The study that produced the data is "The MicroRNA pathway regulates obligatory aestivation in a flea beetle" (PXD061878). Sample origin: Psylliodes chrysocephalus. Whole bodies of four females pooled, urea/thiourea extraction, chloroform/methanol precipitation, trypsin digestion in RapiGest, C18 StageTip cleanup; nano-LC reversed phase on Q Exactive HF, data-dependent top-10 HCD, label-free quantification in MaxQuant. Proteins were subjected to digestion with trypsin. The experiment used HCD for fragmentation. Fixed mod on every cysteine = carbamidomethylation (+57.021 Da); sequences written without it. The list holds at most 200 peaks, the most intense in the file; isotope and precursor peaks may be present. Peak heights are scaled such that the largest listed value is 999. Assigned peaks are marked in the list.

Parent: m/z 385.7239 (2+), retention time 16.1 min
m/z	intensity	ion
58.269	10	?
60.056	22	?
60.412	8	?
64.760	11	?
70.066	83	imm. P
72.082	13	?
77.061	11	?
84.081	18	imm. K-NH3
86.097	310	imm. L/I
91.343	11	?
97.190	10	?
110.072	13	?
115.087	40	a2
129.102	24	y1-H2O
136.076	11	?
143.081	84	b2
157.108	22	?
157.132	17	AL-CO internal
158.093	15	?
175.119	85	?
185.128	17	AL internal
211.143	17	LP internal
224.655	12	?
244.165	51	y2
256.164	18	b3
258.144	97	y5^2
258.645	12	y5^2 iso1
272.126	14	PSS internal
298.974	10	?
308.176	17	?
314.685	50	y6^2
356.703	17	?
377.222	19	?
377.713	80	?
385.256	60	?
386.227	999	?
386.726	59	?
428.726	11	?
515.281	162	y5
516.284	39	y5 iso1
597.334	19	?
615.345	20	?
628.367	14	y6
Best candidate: AALPSSPK
Match confidence: likely
Close rivals: none
Precursor neutral mass: 769.433 Da